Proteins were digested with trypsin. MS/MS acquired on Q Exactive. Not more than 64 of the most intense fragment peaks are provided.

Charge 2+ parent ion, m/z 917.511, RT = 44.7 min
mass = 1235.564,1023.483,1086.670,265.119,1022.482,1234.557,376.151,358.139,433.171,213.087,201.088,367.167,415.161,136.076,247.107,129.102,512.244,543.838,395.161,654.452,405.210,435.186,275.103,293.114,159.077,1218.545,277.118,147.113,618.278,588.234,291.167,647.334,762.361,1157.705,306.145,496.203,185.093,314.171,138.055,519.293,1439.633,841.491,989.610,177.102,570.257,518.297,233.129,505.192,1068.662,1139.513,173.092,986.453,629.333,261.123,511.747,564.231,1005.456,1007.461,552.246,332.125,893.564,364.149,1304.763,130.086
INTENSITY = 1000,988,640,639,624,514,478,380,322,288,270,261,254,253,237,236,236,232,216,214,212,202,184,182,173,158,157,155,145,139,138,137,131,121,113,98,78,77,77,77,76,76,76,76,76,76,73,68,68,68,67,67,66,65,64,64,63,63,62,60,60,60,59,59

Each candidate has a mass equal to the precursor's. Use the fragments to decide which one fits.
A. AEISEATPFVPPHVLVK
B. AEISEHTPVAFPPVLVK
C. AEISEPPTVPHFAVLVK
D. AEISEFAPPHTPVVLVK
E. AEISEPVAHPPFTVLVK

Final answer: D, AEISEFAPPHTPVVLVK. Matching the b and y ions to the spectrum gives 4 for A, 4 for B, 4 for C, 9 for D and 4 for E.

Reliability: high
Fragment annotation: y10 = 1086.670 | b2 = 201.088 | y1-H2O = 129.102 | b5-H2O = 512.244 | y10^2 = 543.838 | y6 = 654.452 | y1 = 147.113 | y11 = 1157.705 | b3 = 314.171 | y9 = 989.610 | y10-H2O = 1068.662 | a2 = 173.092 | y12 = 1304.763 | y1-NH3 = 130.086